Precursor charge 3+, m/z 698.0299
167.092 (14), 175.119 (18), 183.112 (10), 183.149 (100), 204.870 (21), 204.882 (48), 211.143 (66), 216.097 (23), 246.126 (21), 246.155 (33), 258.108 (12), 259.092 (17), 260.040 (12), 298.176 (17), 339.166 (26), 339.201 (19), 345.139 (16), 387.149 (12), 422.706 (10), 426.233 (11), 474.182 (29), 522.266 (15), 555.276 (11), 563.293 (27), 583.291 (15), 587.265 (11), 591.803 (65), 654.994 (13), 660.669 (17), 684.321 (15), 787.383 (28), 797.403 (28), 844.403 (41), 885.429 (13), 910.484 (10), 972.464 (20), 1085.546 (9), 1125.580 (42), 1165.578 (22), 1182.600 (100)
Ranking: {"IPLSQEEIPLQGH(+57.02)AFEAR": 0.75, "another sequence or form": 0.25}
Precursor neutral mass: 2091.068 Da
Fragment annotation: y1+ at 175.119, y2+ at 246.155, y4+ at 522.266, y6+ at 787.383, y7+ at 844.403, y7++ at 422.706, y8+ at 972.464, y9+ at 1085.546, y10+ at 1182.600, y10++ at 591.803, b2+ at 211.143, b7+ at 797.403, b8+ at 910.484, y10-NH3+ at 1165.578, y10-NH3++ at 583.291, a2+ at 183.149, int. SQ at 216.097, int. QE at 258.108, int. EE at 259.092, int. PLS at 298.176, int. PLQ at 339.201, int. SQE at 345.139, int. QEE at 387.149, int. PLSQ at 426.233, int. SQEE at 474.182, int. PLSQE at 555.276, int. PLSQEE at 684.321

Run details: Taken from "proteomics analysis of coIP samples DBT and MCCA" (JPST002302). The sample is from Mus musculus. Experimental condition: treatment: anti-MCCA antibody pull-down. Proteins were proteolysed with trypsin. MS/MS on Q Exactive, fragmentation by HCD.